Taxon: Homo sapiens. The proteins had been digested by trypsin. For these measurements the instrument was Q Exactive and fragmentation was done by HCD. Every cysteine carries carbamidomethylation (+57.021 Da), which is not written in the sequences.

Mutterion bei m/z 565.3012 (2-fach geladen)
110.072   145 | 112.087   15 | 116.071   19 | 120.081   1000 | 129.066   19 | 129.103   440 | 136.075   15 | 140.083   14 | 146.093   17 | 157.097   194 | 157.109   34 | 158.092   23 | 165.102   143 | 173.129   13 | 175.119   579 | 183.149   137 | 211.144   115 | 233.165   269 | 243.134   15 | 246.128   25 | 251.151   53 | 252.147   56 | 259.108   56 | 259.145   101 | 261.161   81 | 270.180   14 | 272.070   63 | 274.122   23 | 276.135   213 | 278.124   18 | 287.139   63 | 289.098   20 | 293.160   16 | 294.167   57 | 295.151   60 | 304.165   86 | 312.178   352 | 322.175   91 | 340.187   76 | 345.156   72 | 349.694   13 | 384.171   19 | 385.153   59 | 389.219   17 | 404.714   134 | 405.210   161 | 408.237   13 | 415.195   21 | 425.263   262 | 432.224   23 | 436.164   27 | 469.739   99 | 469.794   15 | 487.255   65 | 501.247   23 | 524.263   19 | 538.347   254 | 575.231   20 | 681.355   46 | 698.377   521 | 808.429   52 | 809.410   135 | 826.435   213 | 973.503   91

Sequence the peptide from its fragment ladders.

The precursor's neutral mass is 1128.588 Da, given m/z 565.3012 and charge 2+.

With water plus a proton (19.018) as the starting point, the y ladder from the C-terminus reads:
y1 175.119: +156.101 = R
y2 312.178: +137.059 = H
y3 425.263: +113.085 = L/I
y4 538.347: +113.084 = L/I
y5 698.377: +160.030 = C(+57.02)
y6 826.435: +128.058 = Q
y7 973.503: +147.068 = F
Mass difference, last y ion to MH+: 156.09 = maybe R, or G + V; order not shown

b-ion ladder, read starting at the N-terminus, from a single proton (1.007):
b? 157.097: +156.090 = maybe R, or G + V; order not shown
b? 304.165: +147.068 = F
b? 432.224: +128.059 = Q

Combined: <156.090>FQCLLHR. These steps give only the mass of each gap. Read L as L or I.

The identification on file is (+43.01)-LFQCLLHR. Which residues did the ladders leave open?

156.090 = (+43.01)-L (calculated 156.090)
Total: 1128.586 Da calculated, 1128.588 Da from the precursor.

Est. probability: 85%
Peak identities: 110.072: immonium H, 112.087: immonium R-NH3, 120.081: immonium F, 129.103: a1, 157.097: b1, 157.109: y1-H2O, 158.092: y1-NH3, 175.119: y1, 246.128: CL-CO internal, 251.151: LH internal, 261.161: y4-NH3(2+), 274.122: CL internal, 276.135: FQ internal, 289.098: QC internal, 294.167: y2-H2O, 295.151: y2-NH3, 304.165: b2, 312.178: y2, 349.694: y5(2+), 405.210: y6-NH3(2+), 408.237: y3-NH3, 415.195: b3-NH3, 425.263: y3, 432.224: b3, 436.164: FQC internal, 487.255: y7(2+), 524.263: CLLH internal, 538.347: y4, 575.231: b4-NH3, 681.355: y5-NH3, 698.377: y5, 809.410: y6-NH3, 826.435: y6, 973.503: y7